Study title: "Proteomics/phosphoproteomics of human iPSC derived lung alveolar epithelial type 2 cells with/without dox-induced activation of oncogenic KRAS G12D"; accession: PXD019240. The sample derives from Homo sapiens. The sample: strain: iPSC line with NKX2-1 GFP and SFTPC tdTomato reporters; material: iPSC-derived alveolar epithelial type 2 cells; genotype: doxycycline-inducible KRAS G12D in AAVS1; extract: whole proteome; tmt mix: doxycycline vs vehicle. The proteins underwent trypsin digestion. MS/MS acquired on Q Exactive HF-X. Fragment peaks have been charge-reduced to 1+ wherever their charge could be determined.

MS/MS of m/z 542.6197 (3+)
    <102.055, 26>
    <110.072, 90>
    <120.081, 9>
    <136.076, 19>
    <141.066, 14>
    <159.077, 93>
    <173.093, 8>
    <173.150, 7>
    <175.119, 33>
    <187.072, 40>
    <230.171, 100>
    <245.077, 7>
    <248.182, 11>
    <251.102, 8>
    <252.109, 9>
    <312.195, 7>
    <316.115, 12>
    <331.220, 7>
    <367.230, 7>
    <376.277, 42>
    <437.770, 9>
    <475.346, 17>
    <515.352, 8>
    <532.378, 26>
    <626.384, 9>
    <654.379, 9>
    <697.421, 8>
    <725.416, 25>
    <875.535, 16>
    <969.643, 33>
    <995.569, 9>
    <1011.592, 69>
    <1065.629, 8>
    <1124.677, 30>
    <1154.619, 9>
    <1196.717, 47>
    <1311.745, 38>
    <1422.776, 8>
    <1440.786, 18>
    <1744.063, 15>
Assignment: DAEDALHNLDRK[TMT6plex] (0.99)
Elemental formula: C65[13C]4H113N20[15N]O24 | Precursor mass error: +0.1 ppm | Backbone bonds with an ion: 7 of 11 | From protein: Serine/arginine-rich splicing factor 10 (SRSF10, O75494) | Residues: 63-74 | Observed mass: 1624.837 Da
What each peak is: y1 at 376.277, y2 at 532.378, y5^2 at 437.770, y6 at 1011.592, y7 at 1124.677, b2 at 187.072, b3 at 316.115, y2-NH3 at 515.352, a2 at 159.077, internal ED at 245.077, internal HN at 252.109, imm(E) at 102.055, imm(H) at 110.072, cleaved tag at 230.171